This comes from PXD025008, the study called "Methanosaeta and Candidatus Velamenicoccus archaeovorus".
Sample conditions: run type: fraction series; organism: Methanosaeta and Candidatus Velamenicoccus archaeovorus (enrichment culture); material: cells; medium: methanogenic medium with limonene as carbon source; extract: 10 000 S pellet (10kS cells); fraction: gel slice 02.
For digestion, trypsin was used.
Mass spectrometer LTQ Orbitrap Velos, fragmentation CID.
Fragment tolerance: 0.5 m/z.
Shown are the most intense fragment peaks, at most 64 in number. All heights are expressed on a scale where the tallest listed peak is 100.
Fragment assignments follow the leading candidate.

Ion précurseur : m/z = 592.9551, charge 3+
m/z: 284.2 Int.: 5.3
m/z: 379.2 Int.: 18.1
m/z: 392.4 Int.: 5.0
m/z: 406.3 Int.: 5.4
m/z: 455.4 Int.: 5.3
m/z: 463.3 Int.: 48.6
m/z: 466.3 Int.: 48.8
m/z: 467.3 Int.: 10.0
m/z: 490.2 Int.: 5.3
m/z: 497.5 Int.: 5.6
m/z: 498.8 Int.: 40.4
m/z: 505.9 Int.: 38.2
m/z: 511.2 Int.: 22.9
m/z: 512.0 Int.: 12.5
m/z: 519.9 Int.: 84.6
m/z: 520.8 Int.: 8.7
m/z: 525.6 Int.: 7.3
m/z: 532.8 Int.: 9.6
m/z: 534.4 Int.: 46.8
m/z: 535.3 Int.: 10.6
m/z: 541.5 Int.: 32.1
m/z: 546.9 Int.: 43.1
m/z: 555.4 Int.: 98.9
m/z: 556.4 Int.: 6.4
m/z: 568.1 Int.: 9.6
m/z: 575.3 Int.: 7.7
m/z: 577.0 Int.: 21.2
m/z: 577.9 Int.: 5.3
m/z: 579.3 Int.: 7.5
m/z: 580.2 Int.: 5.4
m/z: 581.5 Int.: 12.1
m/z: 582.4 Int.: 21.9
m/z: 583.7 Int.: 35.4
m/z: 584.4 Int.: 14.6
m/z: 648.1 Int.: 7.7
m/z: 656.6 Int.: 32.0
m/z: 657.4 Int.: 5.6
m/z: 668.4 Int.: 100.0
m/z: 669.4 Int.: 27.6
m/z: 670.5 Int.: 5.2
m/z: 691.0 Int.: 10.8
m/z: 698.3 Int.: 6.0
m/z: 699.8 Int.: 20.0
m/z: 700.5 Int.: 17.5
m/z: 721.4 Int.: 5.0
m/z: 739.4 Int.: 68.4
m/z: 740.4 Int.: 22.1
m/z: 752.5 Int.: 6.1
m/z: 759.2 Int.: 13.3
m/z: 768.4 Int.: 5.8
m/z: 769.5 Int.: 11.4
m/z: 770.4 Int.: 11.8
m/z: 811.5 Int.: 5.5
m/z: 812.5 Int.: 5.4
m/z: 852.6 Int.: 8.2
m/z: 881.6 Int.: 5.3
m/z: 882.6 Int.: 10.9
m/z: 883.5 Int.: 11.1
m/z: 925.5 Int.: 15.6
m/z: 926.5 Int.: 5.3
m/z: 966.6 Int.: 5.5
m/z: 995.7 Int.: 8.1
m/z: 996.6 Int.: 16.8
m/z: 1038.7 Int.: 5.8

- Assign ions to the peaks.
  379.2 (y3 +FGR) | 466.3 (y4 +S) | 668.4 (y6 +AM) | 739.4 (y7 +A) | 852.6 (y8 +I) | 966.6 (y9 +N) | 759.2 (y14^2) | 584.4 (b5) | 698.3 (b6 +N) | 811.5 (b7 +I) | 406.3 (b7^2) | 925.5 (b8 +N) | 463.3 (b8^2) | 1038.7 (b9 +I) | 519.9 (b9^2) | 555.4 (b10^2 +A) | 656.6 (b12^2 +AM) | 699.8 (b13^2 +S) | 579.3 (y5-H2O) | 691.0 (b13-H2O^2) | 467.3 (y4 iso1) | 669.4 (y6 iso1) | 740.4 (y7 iso1) | 926.5 (b8 iso1)

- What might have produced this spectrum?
  LM(+15.99)GEHNINIAAMSFGR 99%

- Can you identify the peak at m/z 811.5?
  It is b7 at m/z 811.5: the first 7 residues (LMGEHNI), charge 1+.

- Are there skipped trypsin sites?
  There are none.

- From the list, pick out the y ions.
  y3, y4, y6, y7, y8, y9 and y14.